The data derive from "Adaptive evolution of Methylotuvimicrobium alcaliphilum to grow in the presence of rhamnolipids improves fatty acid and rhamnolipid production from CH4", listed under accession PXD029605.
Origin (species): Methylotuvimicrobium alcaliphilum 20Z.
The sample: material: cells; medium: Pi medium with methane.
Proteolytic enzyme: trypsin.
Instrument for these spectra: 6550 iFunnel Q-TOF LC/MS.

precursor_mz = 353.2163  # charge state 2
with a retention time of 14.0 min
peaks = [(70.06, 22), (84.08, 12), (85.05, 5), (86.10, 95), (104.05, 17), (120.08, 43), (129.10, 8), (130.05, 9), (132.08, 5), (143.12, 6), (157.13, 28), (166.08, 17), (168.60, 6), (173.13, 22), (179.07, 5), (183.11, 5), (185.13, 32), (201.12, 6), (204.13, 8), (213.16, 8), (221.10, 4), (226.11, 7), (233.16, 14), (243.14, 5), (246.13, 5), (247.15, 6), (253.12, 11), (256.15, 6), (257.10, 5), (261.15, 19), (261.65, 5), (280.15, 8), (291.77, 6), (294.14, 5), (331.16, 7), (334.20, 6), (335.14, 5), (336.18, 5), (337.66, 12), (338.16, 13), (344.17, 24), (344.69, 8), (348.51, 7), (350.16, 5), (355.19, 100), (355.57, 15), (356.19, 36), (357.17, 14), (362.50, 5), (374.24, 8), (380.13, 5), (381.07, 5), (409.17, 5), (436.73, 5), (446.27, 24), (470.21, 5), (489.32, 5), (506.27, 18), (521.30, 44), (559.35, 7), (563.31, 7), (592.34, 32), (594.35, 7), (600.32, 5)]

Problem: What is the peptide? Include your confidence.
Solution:
1. IAFAVGK (confidence 95%)

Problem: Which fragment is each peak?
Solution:
  204.13 y(2)
  374.24 y(4)
  521.30 y(5)
  261.15 y(5)^2+
  592.34 y(6)
  185.13 b(2)
  129.10 y(1)-H2O
  157.13 a(2)
  84.08 immonium K-NH3
  86.10 immonium L/I
  120.08 immonium F